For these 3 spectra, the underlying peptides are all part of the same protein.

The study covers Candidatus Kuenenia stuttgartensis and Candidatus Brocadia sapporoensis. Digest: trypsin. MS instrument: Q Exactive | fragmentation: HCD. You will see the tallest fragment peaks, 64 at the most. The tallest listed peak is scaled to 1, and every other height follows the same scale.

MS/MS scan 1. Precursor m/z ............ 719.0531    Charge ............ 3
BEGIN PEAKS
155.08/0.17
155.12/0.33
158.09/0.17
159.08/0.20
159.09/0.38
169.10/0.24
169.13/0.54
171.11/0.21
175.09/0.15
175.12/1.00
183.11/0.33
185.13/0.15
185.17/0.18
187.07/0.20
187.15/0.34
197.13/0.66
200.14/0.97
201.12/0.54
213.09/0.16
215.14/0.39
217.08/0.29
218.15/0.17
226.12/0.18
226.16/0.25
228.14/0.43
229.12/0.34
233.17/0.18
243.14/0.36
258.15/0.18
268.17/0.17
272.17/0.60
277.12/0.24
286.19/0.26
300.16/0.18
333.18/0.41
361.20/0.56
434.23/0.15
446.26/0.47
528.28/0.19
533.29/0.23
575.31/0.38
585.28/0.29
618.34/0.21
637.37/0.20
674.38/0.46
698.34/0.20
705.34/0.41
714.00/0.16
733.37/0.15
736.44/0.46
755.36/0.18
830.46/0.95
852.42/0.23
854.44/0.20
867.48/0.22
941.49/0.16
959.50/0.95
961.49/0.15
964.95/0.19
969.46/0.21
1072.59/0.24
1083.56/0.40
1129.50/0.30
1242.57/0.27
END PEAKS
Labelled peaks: b2 at 226.16 | y2-H2O at 258.15 | internal PAV at 268.17 | internal IEG at 300.16 | y3 at 333.18 | y4 at 446.26 | y10-NH3(2+) at 528.28 | y5 at 575.31 | b6 at 637.37 | y6 at 674.38 | b7 at 736.44 | y8 at 830.46 | b8 at 867.48 | y9-H2O at 941.49 | y9 at 959.50 | y10 at 1072.59 | b10 at 1083.56
Candidate sequences:
* KPKDPAVMSEIEGVVELGEK, probability 99%

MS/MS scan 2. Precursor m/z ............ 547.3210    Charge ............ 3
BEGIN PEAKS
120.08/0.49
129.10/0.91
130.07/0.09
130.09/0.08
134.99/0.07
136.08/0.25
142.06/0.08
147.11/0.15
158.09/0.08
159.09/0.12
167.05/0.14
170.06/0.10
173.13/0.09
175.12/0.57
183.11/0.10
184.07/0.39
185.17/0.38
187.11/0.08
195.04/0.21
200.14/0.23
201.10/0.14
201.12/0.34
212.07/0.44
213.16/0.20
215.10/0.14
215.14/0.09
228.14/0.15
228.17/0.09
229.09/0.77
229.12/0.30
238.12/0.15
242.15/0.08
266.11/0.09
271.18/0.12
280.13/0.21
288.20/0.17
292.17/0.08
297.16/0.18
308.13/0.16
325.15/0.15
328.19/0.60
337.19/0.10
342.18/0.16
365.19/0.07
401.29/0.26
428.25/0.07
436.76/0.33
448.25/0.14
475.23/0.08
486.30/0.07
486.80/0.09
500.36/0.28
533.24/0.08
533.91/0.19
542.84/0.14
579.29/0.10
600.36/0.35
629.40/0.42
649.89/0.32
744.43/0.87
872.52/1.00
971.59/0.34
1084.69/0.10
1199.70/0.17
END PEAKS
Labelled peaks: y1-NH3 at 158.09 | y1 at 175.12 | internal IV-CO at 185.17 | internal VD-CO at 187.11 | internal NI-CO at 200.14 | a2 at 201.10 | internal DL-CO at 201.12 | b2-NH3 at 212.07 | internal IV at 213.16 | internal VD at 215.10 | internal NI at 228.14 | internal VK at 228.17 | b2 at 229.09 | internal DL at 229.12 | y2-NH3 at 271.18 | y2 at 288.20 | b3-NH3 at 325.15 | internal IVD at 328.19 | b3 at 342.18 | y3 at 401.29 | y7-NH3(2+) at 428.25 | y7(2+) at 436.76 | y8(2+) at 486.30 | y4 at 500.36 | y9(2+) at 542.84 | y10(2+) at 600.36 | y5 at 629.40 | y11(2+) at 649.89 | y6 at 744.43 | y7 at 872.52 | y8 at 971.59 | y9 at 1084.69 | y10 at 1199.70
Candidate sequences:
* NNIVDLVKDEVIIR, probability 99%

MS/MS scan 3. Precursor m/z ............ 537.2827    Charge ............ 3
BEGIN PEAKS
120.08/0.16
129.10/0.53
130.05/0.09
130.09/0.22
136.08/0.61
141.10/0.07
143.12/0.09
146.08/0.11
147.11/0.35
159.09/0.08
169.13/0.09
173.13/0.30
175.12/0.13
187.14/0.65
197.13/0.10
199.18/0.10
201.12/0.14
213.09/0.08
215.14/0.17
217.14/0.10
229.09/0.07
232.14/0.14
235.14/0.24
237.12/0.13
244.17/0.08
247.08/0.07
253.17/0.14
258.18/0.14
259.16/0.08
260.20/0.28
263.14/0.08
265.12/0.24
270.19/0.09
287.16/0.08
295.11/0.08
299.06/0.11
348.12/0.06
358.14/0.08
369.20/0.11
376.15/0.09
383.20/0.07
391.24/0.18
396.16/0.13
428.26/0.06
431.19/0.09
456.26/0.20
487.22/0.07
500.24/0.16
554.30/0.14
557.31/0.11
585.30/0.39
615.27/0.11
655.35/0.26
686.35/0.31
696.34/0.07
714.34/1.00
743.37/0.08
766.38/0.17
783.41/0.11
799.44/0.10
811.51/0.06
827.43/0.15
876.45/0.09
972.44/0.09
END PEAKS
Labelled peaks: y1-H2O at 129.10 | y1-NH3 at 130.09 | Imm-Y at 136.08 | y1 at 147.11 | internal TY-CO at 237.12 | b2-NH3 at 253.17 | y2 at 260.20 | internal TY at 265.12 | b2 at 270.19 | internal YM at 295.11 | y6-H2O(2+) at 383.20 | y3 at 391.24 | internal TYM at 396.16 | a4 at 428.26 | b4 at 456.26 | y4 at 554.30 | a5 at 557.31 | b5 at 585.30 | y5 at 655.35 | a6 at 686.35 | b6-H2O at 696.34 | b6 at 714.34 | y6-NH3 at 766.38 | y6 at 783.41 | a7 at 799.44 | b7 at 827.43
Candidate sequences:
* IRGEEELQTYMLK, probability 99%

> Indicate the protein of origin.
DNA-directed RNA polymerase subunit beta' (rpoC, Q1Q127, Kuenenia stuttgartiensis).

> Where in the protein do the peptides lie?
NNIVDLVKDEVIIR (836-849), KPKDPAVMSEIEGVVELGEK (1125-1144), IRGEEELQTYMLK (1198-1210).

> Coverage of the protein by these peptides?
They account for 47 of the protein's 1369 residues (3%).